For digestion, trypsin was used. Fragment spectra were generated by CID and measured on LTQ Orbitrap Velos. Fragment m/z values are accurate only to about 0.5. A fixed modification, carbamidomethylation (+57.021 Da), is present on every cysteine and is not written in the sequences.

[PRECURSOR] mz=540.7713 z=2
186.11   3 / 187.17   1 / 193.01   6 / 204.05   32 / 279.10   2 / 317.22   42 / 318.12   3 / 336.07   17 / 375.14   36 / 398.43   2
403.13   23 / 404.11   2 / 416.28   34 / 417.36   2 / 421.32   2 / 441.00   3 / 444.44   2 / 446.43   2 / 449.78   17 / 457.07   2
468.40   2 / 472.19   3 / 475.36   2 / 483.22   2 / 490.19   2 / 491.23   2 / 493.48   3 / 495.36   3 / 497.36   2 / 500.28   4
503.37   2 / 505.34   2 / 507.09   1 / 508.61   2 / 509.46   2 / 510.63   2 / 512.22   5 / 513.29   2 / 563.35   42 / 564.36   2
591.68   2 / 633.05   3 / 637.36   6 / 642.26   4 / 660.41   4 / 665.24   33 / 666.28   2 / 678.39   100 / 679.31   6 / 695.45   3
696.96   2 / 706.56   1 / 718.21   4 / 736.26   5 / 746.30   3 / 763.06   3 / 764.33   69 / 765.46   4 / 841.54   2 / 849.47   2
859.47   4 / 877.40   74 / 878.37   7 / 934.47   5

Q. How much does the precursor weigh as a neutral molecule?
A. By the relation M = (m/z − 1.00728) × 2, M is 1079.528 Da.

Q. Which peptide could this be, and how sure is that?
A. [-17.0265]-QAGYDFVIGK
How sure: 99%

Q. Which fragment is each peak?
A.
- y(6), 678.39
- b(8), 877.40
- b(7), 764.33
- y(5), 563.35
- y(3), 317.22
- a(4), 375.14
- y(4), 416.28
- b(6), 665.24
- y(2), 204.05
- b(4), 403.13
- y(8)++, 449.78
- b(8) isotope, 878.37
- y(6) isotope, 679.31
- b(9), 934.47
- y(6)-H2O, 660.41
- b(8)-H2O, 859.47
- b(7) isotope, 765.46
- b(5)-H2O, 500.28
- b(7)-H2O, 746.30
- y(2)-H2O, 186.11
- y(7)++, 421.32
- y(7), 841.54
- y(4) isotope, 417.36
- a(8), 849.47
- y(5) isotope, 564.36
- b(6) isotope, 666.28
- b(4) isotope, 404.11

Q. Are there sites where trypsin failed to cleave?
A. It has none.

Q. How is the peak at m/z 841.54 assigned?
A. m/z 841.54 is due to y(7), that is, the last 7 residues (YDFVIGK), charge 1+.